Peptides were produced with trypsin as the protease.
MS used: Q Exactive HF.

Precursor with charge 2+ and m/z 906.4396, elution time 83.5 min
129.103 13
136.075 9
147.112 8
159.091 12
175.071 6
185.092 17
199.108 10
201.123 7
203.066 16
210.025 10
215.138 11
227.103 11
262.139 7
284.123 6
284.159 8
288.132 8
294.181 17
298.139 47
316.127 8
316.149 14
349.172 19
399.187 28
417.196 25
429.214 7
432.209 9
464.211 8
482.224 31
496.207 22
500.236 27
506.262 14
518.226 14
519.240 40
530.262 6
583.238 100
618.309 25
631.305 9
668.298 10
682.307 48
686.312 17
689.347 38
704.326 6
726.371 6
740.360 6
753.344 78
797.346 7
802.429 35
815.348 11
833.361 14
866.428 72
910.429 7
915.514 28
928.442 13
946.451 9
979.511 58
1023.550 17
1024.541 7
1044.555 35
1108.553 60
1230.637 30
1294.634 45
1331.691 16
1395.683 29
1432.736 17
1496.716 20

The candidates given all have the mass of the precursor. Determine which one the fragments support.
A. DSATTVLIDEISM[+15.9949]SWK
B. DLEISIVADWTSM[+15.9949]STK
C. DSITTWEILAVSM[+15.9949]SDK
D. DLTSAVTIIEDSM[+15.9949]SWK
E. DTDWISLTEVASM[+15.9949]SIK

The answer is C, DSITTWEILAVSM[+15.9949]SDK.

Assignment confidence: secure
Peak identities:
| m/z | ion |
|---|---|
| 147.11 | y_1 |
| 262.14 | y_2 |
| 349.17 | y_3 |
| 496.21 | y_4 |
| 583.24 | y_5 |
| 682.31 | y_6 |
| 753.34 | y_7 |
| 866.43 | y_8 |
| 979.51 | y_9 |
| 1108.55 | y_10 |
| 1294.63 | y_11 |
| 1395.68 | y_12 |
| 1496.72 | y_13 |
| 203.07 | b_2 |
| 316.15 | b_3 |
| 417.20 | b_4 |
| 704.33 | b_6 |
| 833.36 | b_7 |
| 946.45 | b_8 |
| 129.10 | y_1-H2O |
| 432.21 | y_4-CH4SO |
| 519.24 | y_5-CH4SO |
| 618.31 | y_6-CH4SO |
| 689.35 | y_7-CH4SO |
| 802.43 | y_8-CH4SO |
| 915.51 | y_9-CH4SO |
| 1044.56 | y_10-CH4SO |
| 1230.64 | y_11-CH4SO |
| 1331.69 | y_12-CH4SO |
| 1432.74 | y_13-CH4SO |
| 740.36 | y_13-NH3++ |
| 298.14 | b_3-H2O |
| 399.19 | b_4-H2O |
| 500.24 | b_5-H2O |
| 686.31 | b_6-H2O |
| 928.44 | b_8-H2O |
| 175.07 | a_2 |
| 201.12 | internal SI |
| 215.14 | internal IT |
| 288.13 | internal TW |
| 316.13 | internal WE |
| 429.21 | internal WEI |
| 518.23 | internal TTWE |
| 530.26 | internal TWEI |
| 159.09 | imm W |